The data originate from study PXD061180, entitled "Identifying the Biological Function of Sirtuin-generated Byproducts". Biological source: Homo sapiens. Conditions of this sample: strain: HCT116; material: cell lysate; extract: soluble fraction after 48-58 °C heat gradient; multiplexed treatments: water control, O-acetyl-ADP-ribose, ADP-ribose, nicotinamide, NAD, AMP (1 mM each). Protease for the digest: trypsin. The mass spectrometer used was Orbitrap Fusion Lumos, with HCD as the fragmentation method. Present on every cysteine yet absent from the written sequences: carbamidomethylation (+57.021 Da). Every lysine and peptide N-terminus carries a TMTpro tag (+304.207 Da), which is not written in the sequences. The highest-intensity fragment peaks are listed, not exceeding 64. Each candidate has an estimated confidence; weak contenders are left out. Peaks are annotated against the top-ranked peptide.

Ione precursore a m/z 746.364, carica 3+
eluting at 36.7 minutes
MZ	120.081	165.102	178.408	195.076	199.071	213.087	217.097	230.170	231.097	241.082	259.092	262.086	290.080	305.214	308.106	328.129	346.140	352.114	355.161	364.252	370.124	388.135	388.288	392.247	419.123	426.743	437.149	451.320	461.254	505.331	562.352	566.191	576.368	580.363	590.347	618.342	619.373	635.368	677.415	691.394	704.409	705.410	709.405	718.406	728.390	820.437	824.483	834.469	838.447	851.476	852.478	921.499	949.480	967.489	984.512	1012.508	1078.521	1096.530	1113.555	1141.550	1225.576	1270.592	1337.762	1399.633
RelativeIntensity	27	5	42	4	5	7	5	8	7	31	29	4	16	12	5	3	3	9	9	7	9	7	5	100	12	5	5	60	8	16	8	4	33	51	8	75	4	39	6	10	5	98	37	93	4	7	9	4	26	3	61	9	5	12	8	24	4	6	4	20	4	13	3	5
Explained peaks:
* 120.081 = immonium F
* 231.097 = internal-EE-CO
* 241.082 = internal-EE-H2O
* 259.092 = internal-EE
* 262.086 = internal-CE-CO
* 290.080 = internal-CE
* 305.214 = whole tag
* 308.106 = internal-FC
* 364.252 = a1
* 370.124 = internal-EEE-H2O
* 388.135 = internal-EEE
* 392.247 = b1
* 419.123 = internal-CEE
* 437.149 = internal-EFC
* 451.320 = y1
* 505.331 = b2
* 562.352 = y2-H2O
* 566.191 = internal-EFCE
* 576.368 = b3
* 580.363 = y2
* 677.415 = a4
* 691.394 = y3-H2O
* 705.410 = b4
* 709.405 = y3
* 820.437 = y4-H2O
* 824.483 = a5
* 834.469 = b5-H2O
* 838.447 = y4
* 852.478 = b5
* 949.480 = y5-H2O
* 967.489 = y5
* 984.512 = a6
* 1012.508 = b6
* 1078.521 = y6-H2O
* 1096.530 = y6
* 1113.555 = a7
* 1141.550 = b7
* 1225.576 = y7
* 1270.592 = b8
* 1399.633 = b9
Best hit: SLAEFCEEEEEEK, secure, 99%
PTMs: only the fixed ones; Formula: C83[13C]14H151N17[15N]4O36S; Explained intensity: 69%; Cleavages seen: 12 of 12; Source protein: Protein FAM114A2 (FAM114A2, Q9NRY5); Position in protein: 291-303; Cleavage: one end was not made by the enzyme; Order not fixed by the main ion series: none